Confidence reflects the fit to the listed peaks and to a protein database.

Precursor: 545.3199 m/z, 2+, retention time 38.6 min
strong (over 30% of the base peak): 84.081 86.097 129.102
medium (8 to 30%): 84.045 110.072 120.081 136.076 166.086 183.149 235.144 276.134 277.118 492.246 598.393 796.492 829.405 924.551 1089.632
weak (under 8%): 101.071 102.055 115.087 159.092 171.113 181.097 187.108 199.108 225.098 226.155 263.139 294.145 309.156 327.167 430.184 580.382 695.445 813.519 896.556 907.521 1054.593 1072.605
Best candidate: KIKEVPTQF - 0.99
Mods: none
Formula: C51H84N12O14
Monoisotopic mass: 1088.6230 Da
Precursor mass error: +2.1 ppm
Bond coverage: 4 of 8
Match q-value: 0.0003
Neutral mass: 1088.625 Da
Order not fixed by the main ion series: K1-V5
Fragment assignments: y(1) at 166.086; y(2) at 294.145; y(4) at 492.246; b(5) at 598.393; b(6) at 695.445; b(7) at 796.492; b(8) at 924.551; y(2)-H2O at 276.134; y(2)-NH3 at 277.118; b(5)-H2O at 580.382; b(8)-NH3 at 907.521; a(8) at 896.556; prec at 1089.632; int PTQ-H2O at 309.156; int PTQ at 327.167; Imm-E-H2O at 84.045; Imm-K-NH3 at 84.081; Imm-L/I at 86.097; Imm-Q at 101.071; Imm-E at 102.055; Imm-F at 120.081

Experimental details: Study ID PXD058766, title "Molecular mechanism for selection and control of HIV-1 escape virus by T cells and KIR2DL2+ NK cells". Species in the dataset: Homo sapiens and Human immunodeficiency virus 1. Conditions of this sample: strain: CD4.221-C*12:02; material: B lymphoblastoid cells; treatment: HIV-1 NL4-3 PolV472A infection; genotype: virus Pol V472A mutant; time: 3 days post infection; extract: HLA class I peptides (W6/32 immunoprecipitation); fraction: even fraction pool. Data were acquired on peptides that had not been treated with a protease. Run on Q Exactive HF.